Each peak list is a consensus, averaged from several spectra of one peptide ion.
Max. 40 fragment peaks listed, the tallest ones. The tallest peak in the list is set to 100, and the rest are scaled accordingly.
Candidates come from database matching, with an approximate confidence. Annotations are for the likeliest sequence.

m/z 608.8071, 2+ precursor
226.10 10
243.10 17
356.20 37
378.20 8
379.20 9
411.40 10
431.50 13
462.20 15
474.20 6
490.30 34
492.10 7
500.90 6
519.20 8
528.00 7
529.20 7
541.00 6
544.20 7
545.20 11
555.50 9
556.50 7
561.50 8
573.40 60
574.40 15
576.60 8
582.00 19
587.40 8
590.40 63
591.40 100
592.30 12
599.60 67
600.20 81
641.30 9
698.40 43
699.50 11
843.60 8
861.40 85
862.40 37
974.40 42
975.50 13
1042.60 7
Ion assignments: y_3 +VHR = 411.40 | y_5 +TE = 641.30 | y_6 +G = 698.40 | y_7 +Y = 861.40 | y_7^2+ = 431.50 | y_8 +I = 974.40 | b_2 +NQ = 243.10 | b_3 +I = 356.20 | b_4 +Y = 519.20 | b_9 = 1042.60 | b_2-NH3 = 226.10 | precursor-H2O^2+ = 600.20 | y_6 isotope = 699.50 | y_7 isotope = 862.40 | y_8 isotope = 975.50
Peptide: NQIYGTEVHR, 0.99
Chemical formula: C52H81N17O17
Calculated monoisotopic mass: 1215.5996 Da
Bond coverage: 6 of 9
Protein: Delta(24(24(1)))-sterol reductase (sts1, P36209)
Order not shown by the fragments: N1-Q2, T6-E7, V8-H9

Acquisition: Material from Schizosaccharomyces pombe was analysed. Fragmentation was done with CID. Fragment masses are of low resolution, good to about 0.5 m/z.